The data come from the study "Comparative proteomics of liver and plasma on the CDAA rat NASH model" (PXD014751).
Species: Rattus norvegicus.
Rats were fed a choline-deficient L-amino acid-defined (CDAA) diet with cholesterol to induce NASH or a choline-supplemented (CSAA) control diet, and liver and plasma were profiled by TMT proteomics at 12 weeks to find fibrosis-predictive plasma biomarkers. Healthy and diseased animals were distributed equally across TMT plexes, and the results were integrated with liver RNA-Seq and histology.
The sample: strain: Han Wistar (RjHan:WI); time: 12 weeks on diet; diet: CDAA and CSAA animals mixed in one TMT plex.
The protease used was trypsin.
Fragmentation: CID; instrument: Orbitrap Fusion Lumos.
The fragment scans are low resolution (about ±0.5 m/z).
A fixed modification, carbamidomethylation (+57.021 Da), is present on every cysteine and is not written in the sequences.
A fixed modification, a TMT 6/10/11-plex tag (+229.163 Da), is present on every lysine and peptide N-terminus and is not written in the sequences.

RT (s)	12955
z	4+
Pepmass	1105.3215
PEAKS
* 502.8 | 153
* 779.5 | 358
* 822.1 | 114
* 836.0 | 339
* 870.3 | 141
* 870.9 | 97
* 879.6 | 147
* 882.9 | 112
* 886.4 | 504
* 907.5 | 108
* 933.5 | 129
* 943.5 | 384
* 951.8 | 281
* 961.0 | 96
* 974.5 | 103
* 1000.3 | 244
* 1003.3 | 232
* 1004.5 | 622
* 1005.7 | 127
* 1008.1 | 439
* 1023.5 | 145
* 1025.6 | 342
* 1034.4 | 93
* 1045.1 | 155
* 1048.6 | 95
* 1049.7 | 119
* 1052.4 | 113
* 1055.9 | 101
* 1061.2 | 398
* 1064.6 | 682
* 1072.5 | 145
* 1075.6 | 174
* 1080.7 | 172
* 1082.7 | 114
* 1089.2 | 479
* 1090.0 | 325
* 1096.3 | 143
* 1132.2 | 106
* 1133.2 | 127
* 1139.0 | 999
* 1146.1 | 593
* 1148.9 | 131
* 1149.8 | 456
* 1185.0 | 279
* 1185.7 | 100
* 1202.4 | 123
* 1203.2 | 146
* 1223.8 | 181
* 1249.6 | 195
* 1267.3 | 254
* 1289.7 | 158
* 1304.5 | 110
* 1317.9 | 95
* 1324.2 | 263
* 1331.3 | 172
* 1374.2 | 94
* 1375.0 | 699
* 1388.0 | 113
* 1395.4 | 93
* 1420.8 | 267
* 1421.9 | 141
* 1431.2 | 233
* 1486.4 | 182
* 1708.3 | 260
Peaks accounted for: y6 = 907.5, y7 +P = 1004.5, y7^2+ = 502.8, y8 +A = 1075.6, y10 +NQ = 1317.9, y12^2+ +PK = 886.4, y13^2+ +N = 943.5, y14^2+ +E = 1008.1, y15^2+ +L = 1064.6, y17^2+ +GI = 1149.8, y18^2+ +A = 1185.0, y19^2+ +E = 1249.6, y20^2+ +Y = 1331.3, y21^2+ +S = 1375.0, y22^2+ +I = 1431.2, b6 = 933.5, b9 +ENL = 1289.7, b10 +M = 1420.8, b11^2+ +H = 779.5, b12^2+ +I = 836.0, b13^2+ +S = 879.6, b14^2+ +Y = 961.0, b15^2+ +E = 1025.6, b16^2+ +A = 1061.2, b18^2+ +GI = 1146.1, b20^2+ +LE = 1267.3, b21^2+ +N = 1324.2, b26^2+ = 1708.3, b26^3+ = 1139.0, b17-18^2+ = 1080.7, y7 13C = 1005.7, b10 13C = 1421.9
Rank 1: SPWSMDENLMHISYEAGILENPKNQAPPGLYTK (0.99)
Modifications: only the fixed ones; Elemental formula: C190[13C]12H312N45[15N]3O58S2; Calculated mass: 4417.2695 Da; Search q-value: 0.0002; Source protein: Argininosuccinate synthase (Ass1, P09034); Residues: 177-209; Taxon: Rattus norvegicus; Precursor neutral mass: 4417.257 Da